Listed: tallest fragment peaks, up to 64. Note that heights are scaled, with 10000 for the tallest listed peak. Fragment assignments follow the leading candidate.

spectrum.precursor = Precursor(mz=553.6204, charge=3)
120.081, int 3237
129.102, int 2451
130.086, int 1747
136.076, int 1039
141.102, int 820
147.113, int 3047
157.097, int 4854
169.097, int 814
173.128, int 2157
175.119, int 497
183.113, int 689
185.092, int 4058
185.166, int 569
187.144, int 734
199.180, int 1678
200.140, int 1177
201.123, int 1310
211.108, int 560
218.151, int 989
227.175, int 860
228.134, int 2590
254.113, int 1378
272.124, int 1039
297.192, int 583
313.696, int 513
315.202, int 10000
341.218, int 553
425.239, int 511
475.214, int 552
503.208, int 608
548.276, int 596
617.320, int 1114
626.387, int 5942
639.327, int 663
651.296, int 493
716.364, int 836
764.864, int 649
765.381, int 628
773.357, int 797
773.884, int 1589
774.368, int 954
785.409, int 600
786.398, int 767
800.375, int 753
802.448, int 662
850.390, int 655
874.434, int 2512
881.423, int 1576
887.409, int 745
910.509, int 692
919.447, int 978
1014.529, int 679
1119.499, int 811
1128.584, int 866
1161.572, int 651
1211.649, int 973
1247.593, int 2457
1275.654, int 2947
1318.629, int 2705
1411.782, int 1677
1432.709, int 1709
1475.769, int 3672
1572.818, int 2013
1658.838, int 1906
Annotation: {"y1+ +K": 147.113, "y6+": 617.320, "y8+ +PA": 785.409, "y12+": 1247.593, "y13+ +A": 1318.629, "y14++ +I": 716.364, "b2+ +IN": 228.134, "b3+ +I": 341.218, "b8+": 874.434, "y1-H2O+": 129.102, "y1-NH3+": 130.086, "y13-NH3++": 651.296, "y15-NH3++": 764.864, "b2-NH3+": 211.108, "a2+": 200.140, "precursor+": 1658.838, "internal PSS-H2O": 254.113, "internal PSS": 272.124}
Shortlist:
#1 INIAPVLDPAPSSAQK plus a potassium ion in place of a proton (+37.956 Da), site not determined (confidence 0.40)
#2 something else (confidence 0.60)
Observed mass: 1657.839 Da

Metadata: Sample species: Arabidopsis thaliana. Sample details: strain: Col-0; material: root; treatment: biotin 150 µM, 1 h; extract: streptavidin pull-down of biotinylated proteins. The digesting enzyme was trypsin. Instrument | Q Exactive HF. The peak lists were processed by MaxQuant, which moves fragments of known charge to their 1+ m/z.